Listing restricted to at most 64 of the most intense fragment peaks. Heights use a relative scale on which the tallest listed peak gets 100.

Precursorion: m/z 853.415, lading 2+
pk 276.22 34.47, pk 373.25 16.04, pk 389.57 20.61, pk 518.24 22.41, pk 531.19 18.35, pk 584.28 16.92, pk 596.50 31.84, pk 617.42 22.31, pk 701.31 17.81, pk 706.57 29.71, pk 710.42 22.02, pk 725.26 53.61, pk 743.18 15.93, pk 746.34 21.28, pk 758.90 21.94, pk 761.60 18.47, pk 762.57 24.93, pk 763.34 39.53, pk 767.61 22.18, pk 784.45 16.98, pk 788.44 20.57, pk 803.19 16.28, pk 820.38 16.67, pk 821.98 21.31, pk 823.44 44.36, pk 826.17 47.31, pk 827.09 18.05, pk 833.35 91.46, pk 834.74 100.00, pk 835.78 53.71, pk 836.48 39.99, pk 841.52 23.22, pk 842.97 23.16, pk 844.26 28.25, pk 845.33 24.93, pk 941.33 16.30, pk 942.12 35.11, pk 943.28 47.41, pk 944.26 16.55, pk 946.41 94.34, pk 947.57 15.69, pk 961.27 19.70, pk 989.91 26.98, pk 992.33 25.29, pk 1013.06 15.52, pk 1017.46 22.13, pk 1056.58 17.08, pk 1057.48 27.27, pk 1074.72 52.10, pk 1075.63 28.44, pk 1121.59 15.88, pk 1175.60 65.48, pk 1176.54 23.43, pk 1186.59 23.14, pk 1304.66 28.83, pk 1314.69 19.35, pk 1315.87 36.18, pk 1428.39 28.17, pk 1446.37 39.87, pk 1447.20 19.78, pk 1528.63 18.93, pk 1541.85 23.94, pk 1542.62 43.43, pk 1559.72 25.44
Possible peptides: {"TADNETQLSEDEILK": "probable, 90%"}
Modifications: none; Matched intensity: 33%; Bonds covered: 10 of 14; Neutral mass: 1704.815 Da; Residues whose order the peaks leave open: T1-A2, D3-N4, D11-E12
Annotation:
mz,ion
373.25,y3
617.42,y5
746.34,y6
833.35,y7
946.41,y8
1074.72,y9
1175.60,y10
1304.66,y11
767.61,y13²⁺
531.19,b5
1559.72,b14
1057.48,y9-NH3
743.18,b7-NH3
1542.62,b14-NH3
844.26,p-H2O²⁺
947.57,y8+i
1075.63,y9+i
1176.54,y10+i

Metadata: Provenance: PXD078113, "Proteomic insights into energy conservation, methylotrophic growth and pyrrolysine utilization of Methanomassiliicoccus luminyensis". This one is from Methanomassiliicoccus luminyensis B10. Sample details: strain: B10 (DSM 25720); material: cell pellet; medium: Mpt1 medium with 16.7 mM trimethylamine; setting: anoxic batch culture, H2/CO2 80:20, 37 °C, dark; time: early exponential growth phase; extract: whole-cell protein, SDS-PAGE in-gel digest. Digestion enzyme: trypsin. Recorded with CID fragmentation (instrument: LTQ Orbitrap). Expect fragment mass errors of up to 0.5 m/z.